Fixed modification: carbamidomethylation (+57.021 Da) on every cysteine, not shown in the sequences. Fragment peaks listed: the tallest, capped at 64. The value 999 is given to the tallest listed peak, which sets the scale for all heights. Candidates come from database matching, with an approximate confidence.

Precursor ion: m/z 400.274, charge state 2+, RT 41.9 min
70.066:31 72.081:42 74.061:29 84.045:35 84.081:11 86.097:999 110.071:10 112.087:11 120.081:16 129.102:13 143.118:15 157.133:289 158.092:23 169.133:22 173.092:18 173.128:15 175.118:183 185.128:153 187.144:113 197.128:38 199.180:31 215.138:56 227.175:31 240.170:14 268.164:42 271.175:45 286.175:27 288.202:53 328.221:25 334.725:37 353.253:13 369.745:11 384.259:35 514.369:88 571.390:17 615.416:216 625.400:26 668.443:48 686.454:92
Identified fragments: L/I immonium (86.097); a2+ (157.133); y5+ (615.416); y1+ (175.118); b2+ (185.128); TI-CO internal (187.144); y6+ (686.454); y4+ (514.369); TI internal (215.138); y2+ (288.202); y6-H2O+ (668.443); y2-NH3+ (271.175); b3-H2O+ (268.164); TI-H2O internal (197.128); y6-H2O++ (334.725); y3-NH3+ (384.259); IL internal (227.175); IL-CO internal (199.180); T immonium (74.061); b3+ (286.175); TIL internal (328.221); y1-NH3+ (158.092); AT internal (173.092); R-NH3 immonium (112.087)
Hits:
  LATILLR	95%
Formula: C37H70N10O9 | Theoretical neutral mass: 798.5327 Da | Backbone bonds with an ion: 5 of 6 | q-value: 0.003 | Organism: Phaeodactylum tricornutum | Stretches of unproven order: none

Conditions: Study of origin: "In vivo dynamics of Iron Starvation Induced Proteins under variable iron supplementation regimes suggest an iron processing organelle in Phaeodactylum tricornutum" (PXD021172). Origin (species): Phaeodactylum tricornutum. Experimental condition: material: cells. Protein cleavage by trypsin. The peptides were measured on Q Exactive Plus.